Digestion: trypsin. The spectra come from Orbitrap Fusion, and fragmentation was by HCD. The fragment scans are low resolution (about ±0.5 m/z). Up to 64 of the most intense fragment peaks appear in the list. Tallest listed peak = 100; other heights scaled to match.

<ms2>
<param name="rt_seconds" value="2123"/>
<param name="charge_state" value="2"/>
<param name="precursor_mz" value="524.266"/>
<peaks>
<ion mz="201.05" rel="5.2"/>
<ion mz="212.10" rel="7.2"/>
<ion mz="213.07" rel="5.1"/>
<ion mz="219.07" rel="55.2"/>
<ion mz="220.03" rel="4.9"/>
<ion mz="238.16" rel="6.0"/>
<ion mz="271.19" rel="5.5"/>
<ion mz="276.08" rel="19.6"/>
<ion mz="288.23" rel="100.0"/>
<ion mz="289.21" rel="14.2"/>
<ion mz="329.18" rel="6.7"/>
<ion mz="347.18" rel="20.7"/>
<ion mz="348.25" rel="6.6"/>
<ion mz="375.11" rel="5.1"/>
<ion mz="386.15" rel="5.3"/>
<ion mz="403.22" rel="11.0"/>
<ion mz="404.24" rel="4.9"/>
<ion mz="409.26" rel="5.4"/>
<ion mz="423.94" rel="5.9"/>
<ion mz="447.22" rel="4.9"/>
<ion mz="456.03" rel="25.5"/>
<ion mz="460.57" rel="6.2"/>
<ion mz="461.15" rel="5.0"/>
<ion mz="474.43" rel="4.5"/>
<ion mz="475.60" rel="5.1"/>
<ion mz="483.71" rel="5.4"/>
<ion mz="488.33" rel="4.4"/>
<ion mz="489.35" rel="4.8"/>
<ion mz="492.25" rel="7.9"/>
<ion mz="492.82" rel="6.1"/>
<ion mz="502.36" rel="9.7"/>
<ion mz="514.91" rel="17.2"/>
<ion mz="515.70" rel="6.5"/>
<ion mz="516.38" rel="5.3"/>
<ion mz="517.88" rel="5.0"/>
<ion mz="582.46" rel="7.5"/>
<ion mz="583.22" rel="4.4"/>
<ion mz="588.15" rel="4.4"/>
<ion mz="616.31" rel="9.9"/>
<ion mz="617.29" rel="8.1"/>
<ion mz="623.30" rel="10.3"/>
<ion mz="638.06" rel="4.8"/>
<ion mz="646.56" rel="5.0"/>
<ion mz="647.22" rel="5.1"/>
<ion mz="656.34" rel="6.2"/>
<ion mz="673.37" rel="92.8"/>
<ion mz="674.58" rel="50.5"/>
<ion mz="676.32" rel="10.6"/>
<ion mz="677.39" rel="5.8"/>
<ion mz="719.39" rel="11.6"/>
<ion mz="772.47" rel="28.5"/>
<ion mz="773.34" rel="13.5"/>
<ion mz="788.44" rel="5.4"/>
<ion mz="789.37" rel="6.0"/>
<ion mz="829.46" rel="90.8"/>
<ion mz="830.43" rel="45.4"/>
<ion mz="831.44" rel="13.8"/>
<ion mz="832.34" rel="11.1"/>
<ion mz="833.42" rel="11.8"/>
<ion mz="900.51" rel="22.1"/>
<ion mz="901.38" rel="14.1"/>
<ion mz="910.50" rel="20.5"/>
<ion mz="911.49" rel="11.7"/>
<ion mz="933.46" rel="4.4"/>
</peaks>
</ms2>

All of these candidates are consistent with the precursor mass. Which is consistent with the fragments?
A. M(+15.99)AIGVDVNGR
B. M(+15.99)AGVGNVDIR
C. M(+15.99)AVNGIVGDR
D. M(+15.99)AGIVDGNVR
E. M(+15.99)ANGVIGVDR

B, which is M(+15.99)AGVGNVDIR. b and y ion matches: 4 for A, 11 for B, 6 for C, 6 for D and 4 for E.

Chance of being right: 99%
Ions assigned: 288.23 (y2), 403.22 (y3), 502.36 (y4), 616.31 (y5), 673.37 (y6), 772.47 (y7), 829.46 (y8), 900.51 (y9), 219.07 (b2), 276.08 (b3), 375.11 (b4), 271.19 (y2-17), 656.34 (y6-17), 201.05 (b2-18), 347.18 (a4), 773.34 (y7+i), 830.43 (y8+i), 901.38 (y9+i)